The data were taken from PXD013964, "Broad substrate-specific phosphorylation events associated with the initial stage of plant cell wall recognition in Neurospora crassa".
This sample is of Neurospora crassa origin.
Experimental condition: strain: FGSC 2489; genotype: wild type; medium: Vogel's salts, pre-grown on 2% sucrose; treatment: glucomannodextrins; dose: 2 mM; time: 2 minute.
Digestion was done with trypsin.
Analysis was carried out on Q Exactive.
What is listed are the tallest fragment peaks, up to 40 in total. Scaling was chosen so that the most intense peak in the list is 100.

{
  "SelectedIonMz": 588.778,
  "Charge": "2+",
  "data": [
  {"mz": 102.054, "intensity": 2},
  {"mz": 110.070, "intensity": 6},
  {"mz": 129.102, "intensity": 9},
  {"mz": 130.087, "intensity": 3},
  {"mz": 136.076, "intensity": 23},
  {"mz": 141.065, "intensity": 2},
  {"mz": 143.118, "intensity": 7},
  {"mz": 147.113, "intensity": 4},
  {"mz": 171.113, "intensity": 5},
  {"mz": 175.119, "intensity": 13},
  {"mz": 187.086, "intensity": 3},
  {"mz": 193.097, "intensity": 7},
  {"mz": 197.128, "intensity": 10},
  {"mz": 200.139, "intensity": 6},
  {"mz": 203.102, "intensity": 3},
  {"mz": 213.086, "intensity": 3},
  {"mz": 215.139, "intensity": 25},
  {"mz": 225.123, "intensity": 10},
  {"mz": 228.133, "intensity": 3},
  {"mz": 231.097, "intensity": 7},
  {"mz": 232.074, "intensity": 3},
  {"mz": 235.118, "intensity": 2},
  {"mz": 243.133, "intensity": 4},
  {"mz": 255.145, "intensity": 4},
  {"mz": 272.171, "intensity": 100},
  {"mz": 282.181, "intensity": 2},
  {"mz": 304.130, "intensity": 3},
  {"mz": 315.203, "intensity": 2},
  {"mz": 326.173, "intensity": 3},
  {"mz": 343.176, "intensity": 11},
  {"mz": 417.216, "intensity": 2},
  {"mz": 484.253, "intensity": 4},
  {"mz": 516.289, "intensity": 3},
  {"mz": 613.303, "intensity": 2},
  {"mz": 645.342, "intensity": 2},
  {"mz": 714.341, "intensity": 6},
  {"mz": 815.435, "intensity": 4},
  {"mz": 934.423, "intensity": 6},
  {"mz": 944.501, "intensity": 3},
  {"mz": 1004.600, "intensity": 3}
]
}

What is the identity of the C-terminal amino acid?
Arginine, R.

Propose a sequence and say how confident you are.
ELGYTEPDPR (secure)

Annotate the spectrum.
a1+ (102.054) | imm Y (136.076) | internal LG-CO (143.118) | internal LG (171.113) | y1+ (175.119) | internal TE-CO (203.102) | internal PD (213.086) | a2+ (215.139) | b2-H2O+ (225.123) | internal TE (231.097) | b2+ (243.133) | y2-NH3+ (255.145) | y2+ (272.171) | y4+ (484.253) | y5+ (613.303) | y6+ (714.341) | y8+ (934.423)

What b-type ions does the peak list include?
b2.